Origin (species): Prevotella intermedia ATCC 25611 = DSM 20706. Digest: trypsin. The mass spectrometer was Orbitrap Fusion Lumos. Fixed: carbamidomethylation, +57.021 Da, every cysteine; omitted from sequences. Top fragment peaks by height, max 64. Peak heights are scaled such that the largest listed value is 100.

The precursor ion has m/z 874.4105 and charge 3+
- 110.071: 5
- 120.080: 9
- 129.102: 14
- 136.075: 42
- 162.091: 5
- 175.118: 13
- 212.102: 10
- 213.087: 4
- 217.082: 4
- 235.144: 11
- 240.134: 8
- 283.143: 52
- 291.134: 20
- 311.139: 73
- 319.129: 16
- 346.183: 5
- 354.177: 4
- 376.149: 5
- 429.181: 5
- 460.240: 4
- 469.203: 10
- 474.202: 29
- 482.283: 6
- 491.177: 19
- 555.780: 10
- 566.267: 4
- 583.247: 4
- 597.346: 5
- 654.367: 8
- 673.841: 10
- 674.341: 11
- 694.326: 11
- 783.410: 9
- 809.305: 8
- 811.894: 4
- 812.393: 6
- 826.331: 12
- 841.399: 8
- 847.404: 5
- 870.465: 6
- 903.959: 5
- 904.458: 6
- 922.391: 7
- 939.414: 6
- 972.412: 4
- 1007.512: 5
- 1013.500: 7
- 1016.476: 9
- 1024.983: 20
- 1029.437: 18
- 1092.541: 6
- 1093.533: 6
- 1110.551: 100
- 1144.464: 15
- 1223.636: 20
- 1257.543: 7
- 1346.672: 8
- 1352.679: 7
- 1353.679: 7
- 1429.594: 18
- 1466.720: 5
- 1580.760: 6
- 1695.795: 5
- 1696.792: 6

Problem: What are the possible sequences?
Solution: YFYVPNAADNNELPTEEATHAVR (secure)

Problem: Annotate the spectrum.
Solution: 110.071 -> imm H, 120.080 -> imm F, 136.075 -> imm Y, 175.118 -> y1, 212.102 -> internal PN, 283.143 -> a2, 311.139 -> b2, 354.177 -> internal PNAA, 469.203 -> internal PNAAD, 474.202 -> b3, 482.283 -> y4, 555.780 -> y10++, 583.247 -> internal PNAADN, 654.367 -> y6, 783.410 -> y7, 1013.500 -> y9, 1016.476 -> y19-NH3++, 1024.983 -> y19++, 1092.541 -> y10-H2O, 1093.533 -> y10-NH3, 1110.551 -> y10, 1223.636 -> y11, 1352.679 -> y12, 1353.679 -> y12 13C, 1466.720 -> y13, 1580.760 -> y14, 1695.795 -> y15, 1696.792 -> y15 13C